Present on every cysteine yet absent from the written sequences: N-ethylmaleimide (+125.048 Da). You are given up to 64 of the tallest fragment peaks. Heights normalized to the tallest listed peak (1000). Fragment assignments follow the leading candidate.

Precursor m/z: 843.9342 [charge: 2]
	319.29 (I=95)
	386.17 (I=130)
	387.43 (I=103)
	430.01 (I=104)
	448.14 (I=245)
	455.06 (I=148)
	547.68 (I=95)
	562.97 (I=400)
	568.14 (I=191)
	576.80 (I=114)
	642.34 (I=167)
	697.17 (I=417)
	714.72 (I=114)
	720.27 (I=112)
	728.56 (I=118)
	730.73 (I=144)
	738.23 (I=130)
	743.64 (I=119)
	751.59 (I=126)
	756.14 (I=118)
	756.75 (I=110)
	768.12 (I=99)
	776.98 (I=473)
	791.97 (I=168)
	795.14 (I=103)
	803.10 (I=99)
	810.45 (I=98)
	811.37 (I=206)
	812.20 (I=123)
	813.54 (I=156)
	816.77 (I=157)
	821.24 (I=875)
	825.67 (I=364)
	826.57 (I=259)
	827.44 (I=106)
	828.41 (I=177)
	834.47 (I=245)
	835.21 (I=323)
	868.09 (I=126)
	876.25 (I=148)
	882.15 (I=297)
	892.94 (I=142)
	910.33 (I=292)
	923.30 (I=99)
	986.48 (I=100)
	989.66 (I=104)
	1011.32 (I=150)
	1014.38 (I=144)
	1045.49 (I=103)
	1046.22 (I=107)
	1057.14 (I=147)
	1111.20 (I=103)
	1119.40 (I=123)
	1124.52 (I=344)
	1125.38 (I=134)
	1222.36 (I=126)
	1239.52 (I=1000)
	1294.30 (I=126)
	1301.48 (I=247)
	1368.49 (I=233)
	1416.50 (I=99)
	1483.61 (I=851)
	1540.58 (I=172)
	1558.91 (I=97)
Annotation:
448.14: y4
562.97: y5 +D
776.98: y7 +TL
876.25: y8 +V
1119.40: y10 +EN
1416.50: y13 +ALL
455.06: b4
568.14: b5 +L
697.17: b6 +E
811.37: b7 +N
910.33: b8 +V
1011.32: b9 +T
1124.52: b10 +L
1239.52: b11 +D
1368.49: b12 +E
1483.61: b13 +N(deam)
1540.58: b14 +G
835.21: p-H2O++
812.20: b7 isotope
1125.38: b10 isotope
Proposed peptide: RNALLENVTLDEN(deam)GK, 98%
Chemical formula: C70H119N21O27 | Calculated monoisotopic mass: 1685.8584 Da | Precursor mass error: -2.7 ppm | Share of listed intensity explained: 47% | Bond coverage: 12 of 14 | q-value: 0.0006 | Order taken from the database: R1-N2, A3-L4

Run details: Enzyme: trypsin. Spectra were acquired by CID fragmentation; the instrument was Orbitrap Fusion Lumos. Fragment masses are of low resolution, good to about 0.5 m/z.